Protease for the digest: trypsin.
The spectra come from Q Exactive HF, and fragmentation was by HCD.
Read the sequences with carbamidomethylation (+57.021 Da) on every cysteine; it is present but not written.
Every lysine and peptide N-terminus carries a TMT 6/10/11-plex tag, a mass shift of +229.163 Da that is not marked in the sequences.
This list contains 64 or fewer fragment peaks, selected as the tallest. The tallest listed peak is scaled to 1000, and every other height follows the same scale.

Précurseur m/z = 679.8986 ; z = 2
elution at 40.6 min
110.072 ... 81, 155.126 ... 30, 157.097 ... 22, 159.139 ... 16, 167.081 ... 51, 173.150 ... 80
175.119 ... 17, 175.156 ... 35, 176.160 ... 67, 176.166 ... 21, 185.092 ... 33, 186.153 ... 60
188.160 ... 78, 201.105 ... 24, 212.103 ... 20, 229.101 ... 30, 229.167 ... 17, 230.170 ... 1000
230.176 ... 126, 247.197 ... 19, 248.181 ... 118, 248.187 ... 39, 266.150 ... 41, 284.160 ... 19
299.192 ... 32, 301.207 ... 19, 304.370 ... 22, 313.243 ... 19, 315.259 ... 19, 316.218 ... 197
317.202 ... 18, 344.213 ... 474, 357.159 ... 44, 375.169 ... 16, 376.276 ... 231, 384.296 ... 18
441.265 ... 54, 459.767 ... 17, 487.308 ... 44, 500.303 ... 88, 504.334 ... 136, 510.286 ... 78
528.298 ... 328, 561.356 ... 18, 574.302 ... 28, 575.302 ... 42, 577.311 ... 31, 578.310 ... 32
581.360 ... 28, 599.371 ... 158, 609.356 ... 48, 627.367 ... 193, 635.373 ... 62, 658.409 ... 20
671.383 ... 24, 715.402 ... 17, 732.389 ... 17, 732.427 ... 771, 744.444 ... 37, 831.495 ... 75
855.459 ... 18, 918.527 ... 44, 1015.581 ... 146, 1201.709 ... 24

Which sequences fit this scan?
  NPSVPMQK | secure, 99%

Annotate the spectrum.
y_1: 376.276
y_2: 504.334
y_3: 635.373
y_4: 732.427
y_5: 831.495
y_6: 918.527
y_6++: 459.767
y_7: 1015.581
b_1: 344.213
b_2: 441.265
b_3: 528.298
b_4: 627.367
b_6: 855.459
y_2-NH3: 487.308
y_4-NH3: 715.402
b_3-H2O: 510.286
b_4-H2O: 609.356
a_1: 316.218
a_3: 500.303
a_4: 599.371
precursor-NH3++: 671.383
int PS-CO: 157.097
int PS-H2O: 167.081
int PS: 185.092
int PM-CO: 201.105
int PM: 229.101
int PSV-H2O: 266.150
int PSV: 284.160
int PMQ: 357.159
tag ion: 230.170

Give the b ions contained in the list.
b1, b2, b3, b4 and b6.

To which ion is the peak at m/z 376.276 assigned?
That peak, m/z 376.276, is y_1: the last residue (K), charge 1+.

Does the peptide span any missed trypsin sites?
There are none.

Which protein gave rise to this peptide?
Glycylpeptide N-tetradecanoyltransferase 2 (NMT2, O60551), residues 83 to 90.